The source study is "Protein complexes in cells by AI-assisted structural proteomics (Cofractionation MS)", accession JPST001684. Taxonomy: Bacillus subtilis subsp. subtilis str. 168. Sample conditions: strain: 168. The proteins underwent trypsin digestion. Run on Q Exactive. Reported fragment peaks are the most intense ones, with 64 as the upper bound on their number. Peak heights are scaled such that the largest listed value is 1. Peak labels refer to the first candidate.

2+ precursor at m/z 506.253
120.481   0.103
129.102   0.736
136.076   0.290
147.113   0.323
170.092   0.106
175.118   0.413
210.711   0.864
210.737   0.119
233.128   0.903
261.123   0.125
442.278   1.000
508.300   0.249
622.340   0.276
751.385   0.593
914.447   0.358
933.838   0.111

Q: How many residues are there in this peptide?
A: 8 residues long.

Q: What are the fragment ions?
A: y1+ +R = 175.118, y4+ +PHV = 508.300, y5+ +N = 622.340, y6+ +E = 751.385, y7+ +Y = 914.447, b2+ +PY = 261.123, a2+ = 233.128, imm(Y) = 136.076

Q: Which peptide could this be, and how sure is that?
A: PYENPHVR
Probability correct: 99%

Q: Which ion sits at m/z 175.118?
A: m/z 175.118 corresponds to y1+, i.e. the last residue (R), charge 1+.

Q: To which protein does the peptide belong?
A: Coproheme decarboxylase (chdC, P39645), residues 127 to 134.

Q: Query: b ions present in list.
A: b2.

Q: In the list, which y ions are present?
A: y1, y4, y5, y6 and y7.